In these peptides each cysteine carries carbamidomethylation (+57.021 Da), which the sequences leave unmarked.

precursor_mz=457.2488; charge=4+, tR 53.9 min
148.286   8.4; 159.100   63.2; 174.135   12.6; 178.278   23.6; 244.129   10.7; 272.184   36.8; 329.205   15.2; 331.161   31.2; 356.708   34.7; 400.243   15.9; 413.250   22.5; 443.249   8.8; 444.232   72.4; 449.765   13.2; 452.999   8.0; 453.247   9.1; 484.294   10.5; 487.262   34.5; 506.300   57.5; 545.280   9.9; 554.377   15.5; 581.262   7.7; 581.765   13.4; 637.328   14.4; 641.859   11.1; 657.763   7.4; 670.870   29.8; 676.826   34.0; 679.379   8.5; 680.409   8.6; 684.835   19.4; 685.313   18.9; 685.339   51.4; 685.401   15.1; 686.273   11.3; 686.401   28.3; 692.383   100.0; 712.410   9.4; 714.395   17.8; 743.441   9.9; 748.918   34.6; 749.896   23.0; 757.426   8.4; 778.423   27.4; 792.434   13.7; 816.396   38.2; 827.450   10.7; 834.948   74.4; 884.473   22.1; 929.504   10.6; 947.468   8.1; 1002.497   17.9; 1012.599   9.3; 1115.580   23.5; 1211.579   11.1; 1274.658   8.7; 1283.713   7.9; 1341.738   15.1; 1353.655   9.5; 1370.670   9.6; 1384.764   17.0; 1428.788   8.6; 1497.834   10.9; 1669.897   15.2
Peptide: EPSRKPLSVSPSTDGLR (confident)
Elemental formula: C77H132N24O27; Theoretical neutral mass: 1824.9694 Da; Error: -1.8 ppm; Share of listed intensity explained: 58%; Bond coverage: 11 of 16; Measured neutral mass: 1824.966 Da; Residues whose order the peaks leave open: E1-P2, K5-P6, S8-V9, S10-S12
Annotated peaks: z1 at 159.100 | z2 at 272.184 | z3 at 329.205 | z4 at 444.232 | z5 at 545.280 | z8 at 816.396 | z10 at 1002.497 | z11 at 1115.580 | z13++ at 670.870 | z14++ at 748.918 | z15++ at 792.434 | c2 at 244.129 | c3 at 331.161 | c4 at 487.262 | c6 at 712.410 | c6++ at 356.708 | c7++ at 413.250 | c9++ at 506.300 | c12++ at 641.859 | c13++ at 692.383 | c14++ at 749.896 | c16++ at 834.948 | z13+H at 1341.738 | z14+H at 1497.834

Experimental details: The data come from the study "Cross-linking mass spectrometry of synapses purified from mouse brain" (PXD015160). Material from Mus musculus was analysed. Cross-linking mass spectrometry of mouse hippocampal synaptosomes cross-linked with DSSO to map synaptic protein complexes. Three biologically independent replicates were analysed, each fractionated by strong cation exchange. Sample conditions: material: hippocampal synaptosomes; treatment: DSSO cross-linking. Enzyme: trypsin. Spectra were acquired by ETD fragmentation; the instrument was LTQ Orbitrap.